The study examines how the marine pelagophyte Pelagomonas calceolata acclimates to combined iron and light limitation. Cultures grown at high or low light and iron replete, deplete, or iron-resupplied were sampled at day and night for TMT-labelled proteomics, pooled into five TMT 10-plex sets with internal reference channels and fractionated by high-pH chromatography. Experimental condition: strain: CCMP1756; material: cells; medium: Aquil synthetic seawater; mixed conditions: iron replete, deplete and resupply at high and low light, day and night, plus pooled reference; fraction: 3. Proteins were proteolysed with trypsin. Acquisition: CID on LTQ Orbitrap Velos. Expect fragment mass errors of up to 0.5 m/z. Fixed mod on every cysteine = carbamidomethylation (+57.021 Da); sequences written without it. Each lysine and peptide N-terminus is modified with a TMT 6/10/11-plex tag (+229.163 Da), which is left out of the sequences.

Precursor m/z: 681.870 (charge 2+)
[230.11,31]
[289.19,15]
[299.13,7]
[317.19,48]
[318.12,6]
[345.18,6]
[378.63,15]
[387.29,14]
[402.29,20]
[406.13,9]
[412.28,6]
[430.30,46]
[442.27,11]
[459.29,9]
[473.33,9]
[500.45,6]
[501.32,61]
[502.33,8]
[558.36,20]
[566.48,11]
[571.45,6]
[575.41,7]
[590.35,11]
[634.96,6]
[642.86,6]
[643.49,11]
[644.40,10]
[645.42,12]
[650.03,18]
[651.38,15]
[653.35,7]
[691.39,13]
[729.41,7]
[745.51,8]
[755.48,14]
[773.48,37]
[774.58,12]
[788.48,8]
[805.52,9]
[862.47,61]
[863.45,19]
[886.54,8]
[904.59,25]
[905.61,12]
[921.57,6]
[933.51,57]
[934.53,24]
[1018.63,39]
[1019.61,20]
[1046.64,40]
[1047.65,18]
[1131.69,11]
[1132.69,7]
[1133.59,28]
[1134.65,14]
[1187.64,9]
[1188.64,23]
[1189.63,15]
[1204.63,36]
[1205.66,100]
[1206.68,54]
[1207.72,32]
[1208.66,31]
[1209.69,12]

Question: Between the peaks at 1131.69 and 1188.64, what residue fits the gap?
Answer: Measured gap 56.95 versus residue mass 57.02: a match to glycine (G).

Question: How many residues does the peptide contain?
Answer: Length: 11 residues.

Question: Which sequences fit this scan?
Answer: SLAGNTMNIGR, 99%

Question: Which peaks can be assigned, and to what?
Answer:
a1 289.19
b1 317.19
y3 345.18
a2 402.29
b2-H2O 412.28
b2 430.30
y4-NH3 442.27
y4 459.29
a3 473.33
b3 501.32
b3 iso1 502.33
b4 558.36
y5 590.35
y6 691.39
a6 745.51
b6-H2O 755.48
b6 773.48
b6 iso1 774.58
y7-NH3 788.48
y7 805.52
y8 862.47
y8 iso1 863.45
b7-H2O 886.54
b7 904.59
b7 iso1 905.61
y9 933.51
y9 iso1 934.53
b8 1018.63
b8 iso1 1019.61
y10 1046.64
y10 iso1 1047.65
b9 1131.69
b9 iso1 1132.69
b10 1188.64
b10 iso1 1189.63

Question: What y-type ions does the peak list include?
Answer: y3, y4, y5, y6, y7, y8, y9 and y10.

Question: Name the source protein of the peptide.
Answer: Cell division protein FtsZ (PECAL_6P05840, A0A8J2T1V5), residues 107 to 117; it is shared, with other genes numbering 1.

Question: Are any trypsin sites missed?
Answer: It has none.